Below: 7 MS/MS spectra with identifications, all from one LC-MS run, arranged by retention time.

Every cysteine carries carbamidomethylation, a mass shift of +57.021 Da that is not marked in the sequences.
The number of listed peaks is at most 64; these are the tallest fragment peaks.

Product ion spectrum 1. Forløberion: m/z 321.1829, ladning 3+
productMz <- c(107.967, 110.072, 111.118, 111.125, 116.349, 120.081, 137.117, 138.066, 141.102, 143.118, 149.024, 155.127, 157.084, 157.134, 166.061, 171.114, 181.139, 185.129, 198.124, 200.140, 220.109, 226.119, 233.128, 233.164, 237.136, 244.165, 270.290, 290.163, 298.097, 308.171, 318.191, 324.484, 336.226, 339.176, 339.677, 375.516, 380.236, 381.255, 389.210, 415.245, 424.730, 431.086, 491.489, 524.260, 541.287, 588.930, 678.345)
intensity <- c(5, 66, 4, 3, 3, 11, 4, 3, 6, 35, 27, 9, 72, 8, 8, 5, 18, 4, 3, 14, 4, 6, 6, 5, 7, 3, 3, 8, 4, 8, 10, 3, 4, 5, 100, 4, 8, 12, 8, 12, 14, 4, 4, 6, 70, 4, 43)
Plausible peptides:
1) IAVHCTVR(+6): 0.99
PTMs: a heavy SILAC label on R8; Mass error: -0.2 ppm; Matched intensity: 60%
Annotation: 339.677 y5²⁺; 541.287 y4; 110.072 H immonium; 678.345 y5; 143.118 internal AV-CO; 181.139 y1; 424.730 y7²⁺; 381.255 y3; 389.210 y6²⁺; 157.134 a2; 308.171 internal AVH; 237.136 internal VH; 524.260 y4-NH3; 171.114 internal AV; 298.097 internal HC; 185.129 b2

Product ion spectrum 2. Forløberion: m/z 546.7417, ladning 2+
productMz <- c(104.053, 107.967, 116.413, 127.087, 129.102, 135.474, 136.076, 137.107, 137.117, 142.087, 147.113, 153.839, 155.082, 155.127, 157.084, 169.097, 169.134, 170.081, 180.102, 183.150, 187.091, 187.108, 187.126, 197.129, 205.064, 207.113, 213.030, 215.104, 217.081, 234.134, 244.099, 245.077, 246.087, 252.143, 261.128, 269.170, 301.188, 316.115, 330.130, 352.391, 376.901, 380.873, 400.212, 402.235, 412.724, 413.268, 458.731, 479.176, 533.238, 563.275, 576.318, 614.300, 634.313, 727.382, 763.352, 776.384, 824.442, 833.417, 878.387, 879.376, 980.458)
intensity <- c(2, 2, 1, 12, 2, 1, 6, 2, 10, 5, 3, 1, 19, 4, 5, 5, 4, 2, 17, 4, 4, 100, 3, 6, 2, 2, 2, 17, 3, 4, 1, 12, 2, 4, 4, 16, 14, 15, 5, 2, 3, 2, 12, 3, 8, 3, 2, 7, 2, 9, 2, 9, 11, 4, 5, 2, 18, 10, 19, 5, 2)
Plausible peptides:
1) DVDEAYMNK(+8): 0.99
PTMs: a heavy SILAC label on K9; Mass error: +0.3 ppm; Matched intensity: 55%
Annotation: 187.108 a2; 878.387 y7; 215.104 b2; 269.170 y2; 316.115 internal DEA; 400.212 y3; 245.077 internal DE; 634.313 y5; 137.117 y1-H2O; 563.275 y4; 479.176 internal DEAY; 136.076 Y immonium; 763.352 y6; 330.130 b3; 252.143 y2-NH3; 155.127 y1; 217.081 internal DE-CO; 104.053 M immonium

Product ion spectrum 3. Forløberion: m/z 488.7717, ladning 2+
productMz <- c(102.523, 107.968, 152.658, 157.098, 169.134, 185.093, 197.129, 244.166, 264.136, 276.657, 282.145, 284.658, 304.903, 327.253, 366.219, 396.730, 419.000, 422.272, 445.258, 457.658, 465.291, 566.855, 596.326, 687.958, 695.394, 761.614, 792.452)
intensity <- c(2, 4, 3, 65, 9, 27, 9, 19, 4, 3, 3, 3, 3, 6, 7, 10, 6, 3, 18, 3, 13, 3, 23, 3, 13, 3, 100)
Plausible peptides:
1) SPPVMVAGGR(+6): 0.99
PTMs: a heavy SILAC label on R10; Mass error: +2.2 ppm; Matched intensity: 82%
Annotation: 792.452 y8; 157.098 a2; 185.093 b2; 596.326 y6; 445.258 y9²⁺; 465.291 y5; 695.394 y7; 396.730 y8²⁺; 197.129 internal PV; 169.134 internal PV-CO; 366.219 y4; 264.136 b3-H2O; 282.145 b3

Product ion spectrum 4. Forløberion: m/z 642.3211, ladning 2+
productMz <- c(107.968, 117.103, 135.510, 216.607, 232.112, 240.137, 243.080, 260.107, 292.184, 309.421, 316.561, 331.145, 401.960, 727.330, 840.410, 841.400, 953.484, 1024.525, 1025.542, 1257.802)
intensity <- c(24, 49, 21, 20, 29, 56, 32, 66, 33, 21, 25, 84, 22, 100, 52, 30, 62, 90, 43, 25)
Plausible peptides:
1) VCALLSCTSHK(+8): 0.99
PTMs: a heavy SILAC label on K11; Mass error: +1.8 ppm; Matched intensity: 58%
Annotation: 727.330 y6; 1024.525 y9; 331.145 b3; 260.107 b2; 953.484 y8; 840.410 y7; 292.184 y2; 232.112 a2

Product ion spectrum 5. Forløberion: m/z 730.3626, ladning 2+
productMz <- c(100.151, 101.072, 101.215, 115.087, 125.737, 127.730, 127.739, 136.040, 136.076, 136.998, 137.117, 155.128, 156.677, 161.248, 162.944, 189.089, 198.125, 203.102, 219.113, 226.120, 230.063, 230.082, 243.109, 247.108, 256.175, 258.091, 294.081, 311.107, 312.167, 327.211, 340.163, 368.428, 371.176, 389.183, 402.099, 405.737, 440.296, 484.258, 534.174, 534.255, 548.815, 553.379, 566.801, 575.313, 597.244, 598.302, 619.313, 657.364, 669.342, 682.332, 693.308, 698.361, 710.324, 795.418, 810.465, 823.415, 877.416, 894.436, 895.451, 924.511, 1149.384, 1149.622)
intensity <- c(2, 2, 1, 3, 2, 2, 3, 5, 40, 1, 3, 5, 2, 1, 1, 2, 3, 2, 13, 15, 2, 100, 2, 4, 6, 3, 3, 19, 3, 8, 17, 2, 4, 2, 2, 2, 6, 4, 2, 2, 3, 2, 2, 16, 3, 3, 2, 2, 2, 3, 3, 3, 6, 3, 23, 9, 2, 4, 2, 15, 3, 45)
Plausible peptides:
1) YM(ox)PQNPCIIATK(+8): 0.99
PTMs: oxidation on M2 and a heavy SILAC label on K12; Mass error: +1.1 ppm; Matched intensity: 55%
Annotation: 1149.622 y10; 136.076 Y immonium; 810.465 y7; 311.107 b2; 340.163 internal PQN; 575.313 y10²⁺; 924.511 y8; 226.120 internal PQ; 327.211 y3; 440.296 y4; 256.175 y2; 155.128 y1; 484.258 internal PCII; 247.108 b2-CH4SO; 371.176 internal PCI; 258.091 internal PC; 137.117 y1-H2O; 597.244 internal PQNPC; 698.361 prec-CH4SO²⁺; 198.125 internal PQ-CO; 566.801 y10-NH3²⁺; 243.109 internal QN; 553.379 y5; 101.072 Q immonium; 405.737 y7²⁺

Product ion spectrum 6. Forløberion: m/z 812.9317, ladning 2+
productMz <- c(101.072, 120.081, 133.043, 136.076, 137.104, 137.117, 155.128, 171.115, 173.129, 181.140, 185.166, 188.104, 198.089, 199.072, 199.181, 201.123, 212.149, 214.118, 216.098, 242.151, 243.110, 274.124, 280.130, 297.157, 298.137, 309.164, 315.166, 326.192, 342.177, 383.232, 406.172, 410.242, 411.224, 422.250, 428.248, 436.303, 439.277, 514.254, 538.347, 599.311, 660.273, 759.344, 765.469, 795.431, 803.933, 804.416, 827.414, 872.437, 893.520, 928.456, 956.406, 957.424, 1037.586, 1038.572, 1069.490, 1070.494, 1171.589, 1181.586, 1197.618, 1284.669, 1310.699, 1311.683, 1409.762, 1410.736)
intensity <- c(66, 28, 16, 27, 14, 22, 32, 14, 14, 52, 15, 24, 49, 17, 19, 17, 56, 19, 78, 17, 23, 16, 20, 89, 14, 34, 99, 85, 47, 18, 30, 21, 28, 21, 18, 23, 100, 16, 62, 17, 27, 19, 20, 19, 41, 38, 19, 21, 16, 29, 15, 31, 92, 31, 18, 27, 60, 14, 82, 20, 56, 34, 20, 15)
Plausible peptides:
1) QSVLCGSQNIVLNGK(+8): 0.99
PTMs: a heavy SILAC label on K15; Mass error: -0.3 ppm; Matched intensity: 64%
Annotation: 439.277 y4; 315.166 b3; 1037.586 y10; 297.157 b3-H2O; 326.192 y3; 1197.618 y11; 216.098 b2; 101.072 a1; 538.347 y5; 1310.699 y12; 212.149 y2; 198.089 b2-H2O; 803.933 prec-H2O²⁺; 804.416 prec-NH3²⁺; 309.164 y3-NH3; 155.128 y1; 411.224 b4-NH3; 1070.494 b10-NH3; 188.104 a2; 243.110 internal QN; 137.117 y1-H2O; 410.242 b4-H2O; 422.250 y4-NH3; 1409.762 y13; 765.469 y7; 428.248 b4; 599.311 y11²⁺; 199.072 b2-NH3; 893.520 y8; 274.124 internal LC; 133.043 C(cam) immonium; 298.137 b3-NH3

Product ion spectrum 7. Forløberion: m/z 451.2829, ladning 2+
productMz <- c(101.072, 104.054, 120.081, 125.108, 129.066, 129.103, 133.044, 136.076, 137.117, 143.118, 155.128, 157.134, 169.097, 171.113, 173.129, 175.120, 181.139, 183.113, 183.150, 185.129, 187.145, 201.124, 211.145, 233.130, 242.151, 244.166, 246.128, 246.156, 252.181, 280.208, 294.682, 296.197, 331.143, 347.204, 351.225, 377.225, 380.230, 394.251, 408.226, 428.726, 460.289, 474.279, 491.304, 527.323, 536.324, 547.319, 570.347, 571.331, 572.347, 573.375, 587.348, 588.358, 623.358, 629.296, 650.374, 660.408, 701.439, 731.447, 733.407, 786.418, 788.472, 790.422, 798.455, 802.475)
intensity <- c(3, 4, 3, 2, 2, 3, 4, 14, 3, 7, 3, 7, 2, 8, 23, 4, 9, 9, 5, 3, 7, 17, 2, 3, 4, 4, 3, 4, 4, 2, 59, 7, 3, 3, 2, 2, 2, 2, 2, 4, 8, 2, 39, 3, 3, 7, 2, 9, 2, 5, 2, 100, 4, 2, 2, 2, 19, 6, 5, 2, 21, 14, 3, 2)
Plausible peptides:
1) LSLPPNVR(+6): 0.99
PTMs: a heavy SILAC label on R8; Mass error: +2.7 ppm; Matched intensity: 65%
Annotation: 588.358 y5; 294.682 y5²⁺; 491.304 y4; 173.129 a2; 788.472 y7; 701.439 y6; 201.124 b2; 183.113 b2-H2O; 181.139 y1; 571.331 y5-NH3; 296.197 b3-H2O; 183.150 internal LP-CO; 246.156 y4²⁺; 377.225 y3-NH3; 394.251 y3; 351.225 y6²⁺; 474.279 y4-NH3; 211.145 internal LP; 280.208 y2; 408.226 internal PPNV

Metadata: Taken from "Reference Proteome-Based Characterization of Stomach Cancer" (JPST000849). Material from Homo sapiens was analysed. Gastric cancer cell lysates mixed with a heavy SILAC-labelled reference proteome, digested, peptides fractionated, and fractions analysed by LC-MS/MS on a Q Exactive. Sample details: strain: SNU-5; material: cells; health: stomach cancer; fraction: fraction 7. The digest was prepared with trypsin. The measurements used Q Exactive as the mass spectrometer and HCD for fragmentation.